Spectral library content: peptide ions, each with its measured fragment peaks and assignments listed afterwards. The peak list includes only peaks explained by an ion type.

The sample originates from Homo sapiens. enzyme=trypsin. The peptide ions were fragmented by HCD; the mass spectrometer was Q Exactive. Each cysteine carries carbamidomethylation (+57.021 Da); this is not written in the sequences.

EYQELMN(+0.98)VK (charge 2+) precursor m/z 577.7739
129.102: 45 = y1-18
130.086: 14 = y1-17
136.076: 70 = immonium Y
147.113: 52 = y1
246.181: 100 = y2
258.108: 21 = internal-QE
265.118: 62 = a2
275.103: 21 = b2-18
292.129: 10 = internal-YQ
361.210: 34 = y3
403.161: 43 = b3-18
492.250: 15 = y4
605.334: 17 = y5
734.378: 13 = y6
845.407: 13 = y7-17
Assignment confidence: 0.99

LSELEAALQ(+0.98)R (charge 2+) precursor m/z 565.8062
173.129: 100 = a2
175.119: 21 = y1
183.113: 18 = b2-18
199.071: 9 = internal-SE-18
201.123: 31 = b2
215.139: 12 = internal-EL-28
217.082: 11 = internal-SE
225.123: 3 = internal-EL-18
243.133: 11 = internal-EL
304.163: 5 = y2
312.155: 36 = b3-18
330.165: 18 = b3
417.246: 12 = y3
488.284: 16 = y4
559.320: 55 = y5
688.363: 67 = y6
801.447: 38 = y7
1017.524: 32 = y9
Assignment confidence: 0.99

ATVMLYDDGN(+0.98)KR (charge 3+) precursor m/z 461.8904
136.076: 38 = immonium Y
145.097: 25 = a2
155.082: 18 = b2-18
173.092: 22 = b2
175.119: 46 = y1
254.150: 23 = b3-18
303.214: 100 = y2
434.692: 20 = y7^2
475.261: 21 = y4
590.289: 21 = y5
705.315: 35 = y6
868.376: 33 = y7
981.462: 15 = y8
Assignment confidence: 0.98

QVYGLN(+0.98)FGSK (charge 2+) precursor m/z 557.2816
120.081: 34 = immonium F
129.103: 15 = y1-18
130.087: 10 = y1-17
136.076: 100 = immonium Y
147.113: 11 = y1
193.098: 4 = internal-YG-28
200.140: 57 = a2
210.124: 29 = b2-18
221.092: 12 = internal-YG
228.134: 13 = b2
234.145: 15 = y2
291.166: 37 = y3
373.188: 6 = b3-18
374.170: 15 = b3-17
430.210: 4 = b4-18
431.194: 7 = b4-17
438.235: 67 = y4
548.280: 26 = precursor-18^2
553.263: 48 = y5
658.321: 11 = b6-18
666.345: 11 = y6
723.368: 34 = y7
886.435: 40 = y8
949.437: 4 = b9-18
Assignment confidence: 0.99